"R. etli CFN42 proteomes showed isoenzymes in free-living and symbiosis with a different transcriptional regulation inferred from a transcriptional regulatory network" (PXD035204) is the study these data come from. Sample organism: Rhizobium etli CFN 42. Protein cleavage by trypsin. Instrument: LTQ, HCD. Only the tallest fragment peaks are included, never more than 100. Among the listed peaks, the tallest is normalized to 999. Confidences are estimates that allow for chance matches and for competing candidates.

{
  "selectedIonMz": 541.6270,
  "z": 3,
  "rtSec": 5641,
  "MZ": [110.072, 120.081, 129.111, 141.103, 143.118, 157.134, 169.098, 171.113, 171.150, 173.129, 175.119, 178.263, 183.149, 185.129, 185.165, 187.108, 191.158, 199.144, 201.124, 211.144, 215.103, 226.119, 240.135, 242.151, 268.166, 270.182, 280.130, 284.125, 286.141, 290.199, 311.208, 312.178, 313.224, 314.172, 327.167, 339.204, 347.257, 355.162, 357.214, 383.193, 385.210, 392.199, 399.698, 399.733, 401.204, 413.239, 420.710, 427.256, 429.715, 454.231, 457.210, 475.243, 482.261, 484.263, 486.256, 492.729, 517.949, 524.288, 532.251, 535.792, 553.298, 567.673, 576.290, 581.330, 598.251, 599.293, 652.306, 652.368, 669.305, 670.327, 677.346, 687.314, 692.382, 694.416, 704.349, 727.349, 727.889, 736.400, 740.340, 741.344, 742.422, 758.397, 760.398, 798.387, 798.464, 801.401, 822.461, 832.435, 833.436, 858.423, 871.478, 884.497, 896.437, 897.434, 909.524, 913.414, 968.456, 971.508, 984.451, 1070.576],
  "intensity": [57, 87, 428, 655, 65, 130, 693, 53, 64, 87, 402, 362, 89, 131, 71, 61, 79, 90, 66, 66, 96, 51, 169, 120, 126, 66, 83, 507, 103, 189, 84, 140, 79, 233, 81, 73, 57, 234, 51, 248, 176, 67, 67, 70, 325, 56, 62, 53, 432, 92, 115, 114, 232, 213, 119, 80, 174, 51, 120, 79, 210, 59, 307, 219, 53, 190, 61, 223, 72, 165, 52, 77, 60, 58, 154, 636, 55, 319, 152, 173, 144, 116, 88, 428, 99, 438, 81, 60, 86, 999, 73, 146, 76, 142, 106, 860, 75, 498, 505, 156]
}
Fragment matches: 175.12 (y1+), 312.18 (y2+), 475.24 (y3+), 576.29 (y4+), 704.35 (y5+), 801.40 (y6+), 401.20 (y6++), 858.42 (y7+), 429.72 (y7++), 971.51 (y8+), 486.26 (y8++), 1070.58 (y9+), 535.79 (y9++), 727.89 (y13++), 517.95 (y14+++), 169.10 (b2+), 240.14 (b3+), 339.20 (b4+), 454.23 (b5+), 553.30 (b6+), 652.37 (b7+), 392.20 (y6-H2O++), 420.71 (y7-H2O++), 141.10 (a2+), 311.21 (a4+), 268.17 (internal-PAV), 270.18 (internal-VIG), 286.14 (internal-AVD), 314.17 (internal-VDV), 327.17 (internal-PQT), 383.19 (internal-PAVD), 385.21 (internal-AVDV), 413.24 (internal-VDVV), 427.26 (internal-DVVI), 482.26 (internal-PAVDV), 581.33 (internal-PAVDVV), 110.07 (imm. H)
Top hit: APAVDVVIGPQTYHR
Certainty: 0.99
Mass error: +0.9 ppm
Explained intensity: 47%
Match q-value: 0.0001
From protein: tRNA-2-methylthio-N(6)-dimethylallyladenosine synthase (miaB, Q2KD88)
Position in protein: 118-132
Residues the ladder does not order: none